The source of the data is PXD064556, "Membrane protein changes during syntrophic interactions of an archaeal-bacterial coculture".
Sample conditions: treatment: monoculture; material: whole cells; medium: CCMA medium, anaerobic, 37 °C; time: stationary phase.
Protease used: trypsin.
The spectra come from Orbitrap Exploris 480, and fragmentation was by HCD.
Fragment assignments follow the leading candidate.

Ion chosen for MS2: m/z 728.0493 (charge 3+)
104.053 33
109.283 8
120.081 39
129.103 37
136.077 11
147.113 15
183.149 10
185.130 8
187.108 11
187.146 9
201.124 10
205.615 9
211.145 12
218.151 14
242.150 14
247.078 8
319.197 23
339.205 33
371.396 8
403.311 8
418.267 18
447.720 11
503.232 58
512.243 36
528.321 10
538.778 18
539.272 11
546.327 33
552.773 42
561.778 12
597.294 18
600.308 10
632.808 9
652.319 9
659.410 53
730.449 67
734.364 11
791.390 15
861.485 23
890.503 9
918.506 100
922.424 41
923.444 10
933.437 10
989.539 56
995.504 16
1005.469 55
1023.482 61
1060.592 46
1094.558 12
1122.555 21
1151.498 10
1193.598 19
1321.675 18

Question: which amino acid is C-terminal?
That is lysine (K).

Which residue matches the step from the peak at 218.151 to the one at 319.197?
The match is threonine (T): gap 101.046, residue mass 101.048.

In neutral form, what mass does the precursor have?
The expression (m/z − 1.00728) × 3 evaluates to 2181.126 Da.

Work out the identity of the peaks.
104.053 is imm. M | 120.081 is imm. F | 129.103 is y1-H2O | 147.113 is y1 | 185.130 is internal-AI | 201.124 is y2-NH3 | 218.151 is y2 | 242.150 is internal-IQ | 319.197 is y3 | 418.267 is y4 | 503.232 is b9-H2O++ | 512.243 is b9++ | 528.321 is y5-H2O | 546.327 is y5 | 552.773 is b10-H2O++ | 561.778 is b10++ | 597.294 is b11++ | 632.808 is b12++ | 652.319 is b13-H2O++ | 659.410 is y6 | 730.449 is y7 | 734.364 is b6 | 791.390 is b7 | 861.485 is y8 | 918.506 is y9 | 922.424 is b8 | 923.444 is b18-H2O++ | 989.539 is y10 | 1005.469 is b9-H2O | 1023.482 is b9 | 1060.592 is y11 | 1094.558 is a10 | 1122.555 is b10 | 1193.598 is b11

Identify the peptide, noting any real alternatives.
* FAIRDMGMTVAAGMAIQVTAK - 99%